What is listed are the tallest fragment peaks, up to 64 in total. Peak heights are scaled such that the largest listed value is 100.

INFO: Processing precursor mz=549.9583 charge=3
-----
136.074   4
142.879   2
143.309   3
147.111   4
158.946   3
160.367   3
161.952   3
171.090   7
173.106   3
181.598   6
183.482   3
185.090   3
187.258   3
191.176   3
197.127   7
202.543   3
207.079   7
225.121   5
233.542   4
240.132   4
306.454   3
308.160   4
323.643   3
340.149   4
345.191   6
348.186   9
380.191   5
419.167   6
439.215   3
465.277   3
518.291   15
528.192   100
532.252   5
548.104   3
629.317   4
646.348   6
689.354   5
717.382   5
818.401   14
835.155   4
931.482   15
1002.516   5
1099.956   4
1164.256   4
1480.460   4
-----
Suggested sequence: [Glu->pyro-Glu]-ELDVLHELAQGLSNK (medium, 70%)
Precursor neutral mass: 1646.853 Da
Identified fragments:
m/z 147.11: y1+
m/z 197.13: a2+
m/z 225.12: b2+
m/z 340.15: b3+
m/z 348.19: y3+
m/z 380.19: internal-LHE
m/z 439.22: b4+
m/z 518.29: y5+
m/z 629.32: y6-NH3+
m/z 646.35: y6+
m/z 689.35: b6+
m/z 717.38: y7+
m/z 818.40: b7+
m/z 931.48: b8+
m/z 1002.52: b9+

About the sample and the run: Digest: trypsin. Fragmentation by HCD; spectra measured on Orbitrap Fusion Lumos.